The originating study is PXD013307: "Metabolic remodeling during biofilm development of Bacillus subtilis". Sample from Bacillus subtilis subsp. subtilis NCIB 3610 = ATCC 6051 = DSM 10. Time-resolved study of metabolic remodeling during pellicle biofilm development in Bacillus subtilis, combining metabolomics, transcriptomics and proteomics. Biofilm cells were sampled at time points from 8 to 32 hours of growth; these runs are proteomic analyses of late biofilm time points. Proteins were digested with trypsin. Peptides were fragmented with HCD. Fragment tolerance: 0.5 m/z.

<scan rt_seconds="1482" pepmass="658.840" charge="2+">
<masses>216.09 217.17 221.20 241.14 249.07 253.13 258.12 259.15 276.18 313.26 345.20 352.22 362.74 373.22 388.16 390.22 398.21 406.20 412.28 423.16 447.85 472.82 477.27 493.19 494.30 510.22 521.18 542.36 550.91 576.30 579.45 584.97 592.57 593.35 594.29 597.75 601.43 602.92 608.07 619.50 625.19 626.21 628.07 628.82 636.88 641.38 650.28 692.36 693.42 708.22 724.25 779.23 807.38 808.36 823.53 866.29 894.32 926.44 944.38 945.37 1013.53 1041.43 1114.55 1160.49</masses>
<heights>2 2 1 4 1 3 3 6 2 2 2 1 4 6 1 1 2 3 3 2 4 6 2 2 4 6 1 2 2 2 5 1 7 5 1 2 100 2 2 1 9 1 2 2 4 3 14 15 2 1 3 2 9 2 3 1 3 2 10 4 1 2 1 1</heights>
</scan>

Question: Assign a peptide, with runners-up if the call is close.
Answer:
  DTRHDVVAFTR (99%)

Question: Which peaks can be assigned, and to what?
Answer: 258.12 is y2-H2O | 259.15 is y2-NH3 | 276.18 is y2 | 373.22 is b3 | 406.20 is y3-NH3 | 423.16 is y3 | 472.82 is y8 2+ | 494.30 is y4 | 510.22 is b4 | 550.91 is y9 2+ | 601.43 is y10 2+ | 608.07 is b5-NH3 | 625.19 is b5 | 626.21 is b5 isotope | 692.36 is y6 | 693.42 is y6 isotope | 724.25 is b6 | 807.38 is y7 | 808.36 is y7 isotope | 823.53 is b7 | 894.32 is b8 | 944.38 is y8 | 945.37 is y8 isotope

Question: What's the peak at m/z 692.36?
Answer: m/z 692.36 is labelled y6, which refers to the last 6 residues (VVAFTR), charge 1+.